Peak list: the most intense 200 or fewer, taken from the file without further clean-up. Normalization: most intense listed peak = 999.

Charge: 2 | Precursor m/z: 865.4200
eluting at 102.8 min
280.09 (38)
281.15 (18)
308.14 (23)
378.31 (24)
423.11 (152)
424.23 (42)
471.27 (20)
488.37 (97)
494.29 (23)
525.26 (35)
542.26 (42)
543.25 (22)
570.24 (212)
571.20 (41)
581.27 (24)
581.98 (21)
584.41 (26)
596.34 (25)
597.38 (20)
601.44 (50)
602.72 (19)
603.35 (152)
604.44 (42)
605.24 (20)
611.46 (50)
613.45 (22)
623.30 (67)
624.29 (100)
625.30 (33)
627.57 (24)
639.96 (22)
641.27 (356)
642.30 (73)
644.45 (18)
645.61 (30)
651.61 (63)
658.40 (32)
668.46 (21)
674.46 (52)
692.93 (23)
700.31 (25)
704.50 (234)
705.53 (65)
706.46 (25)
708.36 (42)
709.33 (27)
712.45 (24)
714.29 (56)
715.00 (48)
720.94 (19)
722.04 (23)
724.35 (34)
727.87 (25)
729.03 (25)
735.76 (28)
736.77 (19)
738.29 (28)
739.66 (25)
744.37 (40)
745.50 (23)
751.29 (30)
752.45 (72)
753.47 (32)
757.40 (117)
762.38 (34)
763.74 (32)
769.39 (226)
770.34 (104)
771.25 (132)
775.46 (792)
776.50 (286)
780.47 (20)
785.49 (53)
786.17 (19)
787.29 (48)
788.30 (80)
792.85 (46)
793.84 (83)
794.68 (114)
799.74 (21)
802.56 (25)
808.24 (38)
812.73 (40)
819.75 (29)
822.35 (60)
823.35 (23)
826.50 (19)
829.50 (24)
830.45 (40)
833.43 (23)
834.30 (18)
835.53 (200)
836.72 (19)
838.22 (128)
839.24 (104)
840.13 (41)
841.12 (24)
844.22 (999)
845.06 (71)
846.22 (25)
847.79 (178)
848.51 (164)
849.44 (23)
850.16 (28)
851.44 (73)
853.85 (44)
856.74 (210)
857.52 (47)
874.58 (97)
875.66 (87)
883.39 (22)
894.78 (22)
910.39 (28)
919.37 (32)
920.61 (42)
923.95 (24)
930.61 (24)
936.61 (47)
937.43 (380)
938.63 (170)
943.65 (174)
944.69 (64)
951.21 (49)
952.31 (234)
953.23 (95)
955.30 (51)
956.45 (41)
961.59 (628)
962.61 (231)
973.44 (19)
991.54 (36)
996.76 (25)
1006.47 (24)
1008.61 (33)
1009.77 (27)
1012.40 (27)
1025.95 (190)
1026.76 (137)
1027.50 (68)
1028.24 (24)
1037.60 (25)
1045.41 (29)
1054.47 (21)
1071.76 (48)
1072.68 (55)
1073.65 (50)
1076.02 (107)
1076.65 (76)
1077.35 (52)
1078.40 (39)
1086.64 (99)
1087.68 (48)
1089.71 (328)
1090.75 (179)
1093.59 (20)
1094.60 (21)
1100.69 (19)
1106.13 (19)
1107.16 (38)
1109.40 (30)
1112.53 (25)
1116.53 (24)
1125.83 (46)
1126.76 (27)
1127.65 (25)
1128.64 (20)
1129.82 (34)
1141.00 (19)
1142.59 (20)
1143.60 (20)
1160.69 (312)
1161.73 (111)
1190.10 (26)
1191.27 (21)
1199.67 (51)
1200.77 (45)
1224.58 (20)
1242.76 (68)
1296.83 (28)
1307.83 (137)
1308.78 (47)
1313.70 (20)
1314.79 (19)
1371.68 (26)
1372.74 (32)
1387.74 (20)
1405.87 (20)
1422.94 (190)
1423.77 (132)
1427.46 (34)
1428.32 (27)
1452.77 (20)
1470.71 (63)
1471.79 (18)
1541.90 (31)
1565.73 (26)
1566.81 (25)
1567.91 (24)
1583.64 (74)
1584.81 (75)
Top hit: (cam)-SYDFAQSVATDEVLK (75%) / something else (25%)
Precursor neutral mass: 1728.825 Da
Labelled peaks: y7 at 775.46 | y9 at 961.59 | b8-H2O at 937.43 | b5 at 641.27 | y10 at 1089.71 | y11 at 1160.69 | y7 isotope at 776.50 | y6 at 704.50 | y9 isotope at 962.61 | b6 at 769.39 | b4 at 570.24 | prec-H2O++ at 856.74 | y13 at 1422.94 | y10 isotope at 1090.75 | y9-H2O at 943.65 | b8-H2O isotope at 938.63 | b3 at 423.11 | y5 at 603.35 | y12 at 1307.83 | y13 isotope at 1423.77 | y7-H2O at 757.40 | y11 isotope at 1161.73 | b6 isotope at 770.34 | y8 at 874.58 | y4 at 488.37 | y14++ at 793.84 | b5 isotope at 642.30 | b6-NH3 at 752.45 | b5-H2O at 623.30 | y6 isotope at 705.53 | y9-H2O isotope at 944.69 | b13 at 1470.71 | y12 isotope at 1308.78 | b3 isotope at 424.23 | y5 isotope at 604.44 | a4 at 542.26 | b4 isotope at 571.20 | b9-H2O at 1008.61 | b6-NH3 isotope at 753.47 | b6-H2O at 751.29 | b9-H2O isotope at 1009.77 | b12 at 1371.68 | b2 at 308.14 | b13-H2O at 1452.77 | b13 isotope at 1471.79

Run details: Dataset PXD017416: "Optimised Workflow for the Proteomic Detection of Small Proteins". The sample was obtained from Bacillus subtilis subsp. subtilis str. 168. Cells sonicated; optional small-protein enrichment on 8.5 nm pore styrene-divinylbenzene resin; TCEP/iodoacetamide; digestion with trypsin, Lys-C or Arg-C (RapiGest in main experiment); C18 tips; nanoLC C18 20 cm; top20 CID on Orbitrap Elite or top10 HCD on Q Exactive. Sample details: strain: 168 trp+; material: cells; extract: Lys-C digest; method: LTQ Orbitrap Elite, CID. The enzyme used for digestion was trypsin. Fragmentation method: CID. Fragment m/z values are accurate only to about 0.5.